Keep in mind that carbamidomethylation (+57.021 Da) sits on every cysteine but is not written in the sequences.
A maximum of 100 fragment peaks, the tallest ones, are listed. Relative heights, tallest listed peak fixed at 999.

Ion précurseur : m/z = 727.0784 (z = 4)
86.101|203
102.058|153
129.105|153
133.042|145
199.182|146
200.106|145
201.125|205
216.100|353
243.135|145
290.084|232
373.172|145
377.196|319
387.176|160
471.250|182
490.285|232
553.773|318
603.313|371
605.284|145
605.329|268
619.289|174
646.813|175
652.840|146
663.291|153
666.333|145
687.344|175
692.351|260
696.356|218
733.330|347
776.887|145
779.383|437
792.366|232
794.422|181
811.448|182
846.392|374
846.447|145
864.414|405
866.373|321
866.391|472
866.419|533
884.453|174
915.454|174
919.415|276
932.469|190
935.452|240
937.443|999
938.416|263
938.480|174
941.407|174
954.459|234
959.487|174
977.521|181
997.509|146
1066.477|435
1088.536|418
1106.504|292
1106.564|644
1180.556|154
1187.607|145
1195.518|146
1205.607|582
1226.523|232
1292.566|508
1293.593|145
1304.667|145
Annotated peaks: Imm-C(cam) at 133.042; int(EL) at 243.135; y3 at 377.196; y4 at 490.285; b9 2+ at 553.773; b10 2+ at 603.313; b5-H2O at 619.289; b11 2+ at 652.840; b12-H2O 2+ at 687.344; y6 at 692.351; b12 2+ at 696.356; b6-H2O at 733.330; y7 at 779.383; b7 at 864.414; y8 at 866.419; y9 at 937.443; b8-H2O at 959.487; b8 at 977.521; y10 at 1066.477; b9-H2O at 1088.536; b9 at 1106.564; b10-H2O at 1187.607; b10 at 1205.607; y11 at 1226.523; b11 at 1304.667
Interpretation: EQELHNLLEVVSQCCEASSSDITEK
Match probability: 99%
Mods: only the fixed ones | Chemical formula: C118H193N33O48S2 | Monoisotopic mass: 2904.3117 Da | Precursor error: -9.4 ppm | Intensity explained: 50% | Backbone bonds with an ion: 14 of 24 | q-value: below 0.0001 | Organism: Homo sapiens | Precursor neutral mass: 2904.284 Da | Order not shown by the fragments: E1-L7, Q13-C14, S20-D21, T23-K25

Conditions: Biological source: Homo sapiens. Tryptic digest of 4 µg cell lysate injected directly onto a 2 m, 100 µm i.d. monolithic silica C18 capillary column; 8 h gradient at 500 nL/min; TripleTOF 5600. Experimental condition: strain: 201B7 induced pluripotent stem cell line (passage 32); material: cell lysate tryptic digest. The digest was prepared with trypsin. Acquisition was done on TripleTOF 5600.